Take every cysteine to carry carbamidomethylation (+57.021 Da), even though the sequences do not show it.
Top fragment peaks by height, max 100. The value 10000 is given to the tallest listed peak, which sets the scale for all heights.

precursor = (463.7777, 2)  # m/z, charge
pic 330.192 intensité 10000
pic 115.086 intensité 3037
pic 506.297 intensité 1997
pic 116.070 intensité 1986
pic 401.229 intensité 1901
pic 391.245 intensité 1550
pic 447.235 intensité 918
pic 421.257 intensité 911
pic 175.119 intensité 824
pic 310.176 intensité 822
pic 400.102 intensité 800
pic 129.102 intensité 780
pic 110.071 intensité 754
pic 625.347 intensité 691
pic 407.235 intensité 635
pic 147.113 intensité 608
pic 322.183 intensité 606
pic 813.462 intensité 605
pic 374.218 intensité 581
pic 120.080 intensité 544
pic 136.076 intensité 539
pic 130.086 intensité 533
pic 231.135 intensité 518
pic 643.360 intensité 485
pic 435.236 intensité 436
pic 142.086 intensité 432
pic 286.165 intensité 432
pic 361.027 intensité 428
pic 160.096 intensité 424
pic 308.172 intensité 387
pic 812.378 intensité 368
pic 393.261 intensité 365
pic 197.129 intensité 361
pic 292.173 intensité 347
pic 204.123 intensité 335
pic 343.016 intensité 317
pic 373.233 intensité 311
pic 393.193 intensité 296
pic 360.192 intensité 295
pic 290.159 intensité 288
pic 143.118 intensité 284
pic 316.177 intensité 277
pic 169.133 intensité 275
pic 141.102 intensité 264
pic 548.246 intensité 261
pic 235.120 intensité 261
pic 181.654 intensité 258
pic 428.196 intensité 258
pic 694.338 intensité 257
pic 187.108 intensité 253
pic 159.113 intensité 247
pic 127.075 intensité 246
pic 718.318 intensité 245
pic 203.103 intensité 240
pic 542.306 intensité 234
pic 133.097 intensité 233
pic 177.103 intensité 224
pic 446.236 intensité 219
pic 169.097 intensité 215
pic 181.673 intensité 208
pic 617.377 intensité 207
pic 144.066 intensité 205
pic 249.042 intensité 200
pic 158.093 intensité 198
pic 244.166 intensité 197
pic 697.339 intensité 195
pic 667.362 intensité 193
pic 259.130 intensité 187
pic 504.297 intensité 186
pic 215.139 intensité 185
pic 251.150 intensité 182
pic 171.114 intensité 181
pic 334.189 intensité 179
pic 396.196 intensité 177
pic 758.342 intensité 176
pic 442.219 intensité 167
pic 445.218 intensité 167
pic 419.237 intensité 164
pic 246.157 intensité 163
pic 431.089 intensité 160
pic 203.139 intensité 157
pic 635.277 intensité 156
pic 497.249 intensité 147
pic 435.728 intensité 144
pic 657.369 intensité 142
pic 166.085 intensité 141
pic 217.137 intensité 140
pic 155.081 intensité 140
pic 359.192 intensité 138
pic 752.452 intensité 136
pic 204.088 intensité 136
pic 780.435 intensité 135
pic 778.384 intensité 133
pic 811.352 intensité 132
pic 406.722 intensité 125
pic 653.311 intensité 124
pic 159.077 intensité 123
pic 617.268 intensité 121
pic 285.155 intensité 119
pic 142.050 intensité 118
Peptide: LGIHPVYK
Estimated probability: 99%
Other possibilities: nothing close
Mods: none
Theoretical neutral mass: 925.5385 Da
Precursor error: +2.5 ppm
Intensity explained: 21%
Cleavages seen: 6 of 7
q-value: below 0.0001
Protein: Carbamoyl phosphate synthase large chain (carB, P9WPK3)
Taxon: Mycobacterium tuberculosis
Measured neutral mass: 925.541 Da
Order not shown by the fragments: P5-V6
Ion assignments: y4 at 506.297, b4 at 421.257, y2 at 310.176, y1-H2O at 129.102, imm(H) at 110.071, y7++ at 407.235, y1 at 147.113, y5++ at 322.183, y7 at 813.462, imm(Y) at 136.076, y1-NH3 at 130.086, y5 at 643.360, a4 at 393.261, a2 at 143.118, b6 at 617.377, b2 at 171.114, b7 at 780.435

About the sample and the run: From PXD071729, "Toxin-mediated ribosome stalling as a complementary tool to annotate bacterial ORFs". The sample was taken from Mycobacterium tuberculosis H37Rv. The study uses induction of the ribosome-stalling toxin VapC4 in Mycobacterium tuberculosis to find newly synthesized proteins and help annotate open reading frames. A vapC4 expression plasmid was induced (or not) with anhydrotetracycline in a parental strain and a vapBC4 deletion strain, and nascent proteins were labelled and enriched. Proteins were proteolysed with trypsin. Acquisition instrument: Orbitrap Eclipse.